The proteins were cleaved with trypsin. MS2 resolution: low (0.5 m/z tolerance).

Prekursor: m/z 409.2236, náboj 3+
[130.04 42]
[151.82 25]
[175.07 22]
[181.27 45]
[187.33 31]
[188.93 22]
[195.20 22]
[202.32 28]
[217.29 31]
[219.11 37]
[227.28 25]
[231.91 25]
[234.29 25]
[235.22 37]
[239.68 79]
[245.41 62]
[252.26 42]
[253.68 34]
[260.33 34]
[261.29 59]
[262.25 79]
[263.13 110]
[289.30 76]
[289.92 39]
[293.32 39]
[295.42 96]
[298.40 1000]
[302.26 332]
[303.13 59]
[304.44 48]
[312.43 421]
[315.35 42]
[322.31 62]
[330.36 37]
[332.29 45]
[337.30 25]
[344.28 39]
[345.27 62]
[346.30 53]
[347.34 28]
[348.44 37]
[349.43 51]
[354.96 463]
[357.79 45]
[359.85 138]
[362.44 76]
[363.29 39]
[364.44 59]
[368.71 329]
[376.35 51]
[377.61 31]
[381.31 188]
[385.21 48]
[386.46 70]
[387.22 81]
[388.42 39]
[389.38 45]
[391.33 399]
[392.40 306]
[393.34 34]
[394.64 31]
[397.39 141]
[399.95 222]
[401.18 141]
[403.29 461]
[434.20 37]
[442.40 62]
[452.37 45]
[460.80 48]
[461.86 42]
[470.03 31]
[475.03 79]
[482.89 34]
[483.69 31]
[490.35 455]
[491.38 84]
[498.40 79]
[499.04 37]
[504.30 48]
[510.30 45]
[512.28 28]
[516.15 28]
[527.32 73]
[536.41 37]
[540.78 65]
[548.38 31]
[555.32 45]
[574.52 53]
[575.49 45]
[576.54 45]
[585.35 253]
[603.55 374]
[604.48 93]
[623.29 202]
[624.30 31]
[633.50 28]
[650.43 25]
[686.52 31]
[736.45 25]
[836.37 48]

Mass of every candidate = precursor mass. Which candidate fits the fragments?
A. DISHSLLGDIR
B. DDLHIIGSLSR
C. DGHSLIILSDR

C: DGHSLIILSDR.

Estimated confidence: secure
Explained peaks: 403.29 [precursor-H2O+++] | 490.35 [y4] | 312.43 [b6++] | 603.55 [y5] | 302.26 [y5++] | 368.71 [b7++] | 623.29 [b6] | 397.39 [b4] | 359.85 [b7-H2O++] | 604.48 [y5 iso1] | 491.38 [y4 iso1] | 510.30 [b5] | 624.30 [b6 iso1] | 736.45 [b7]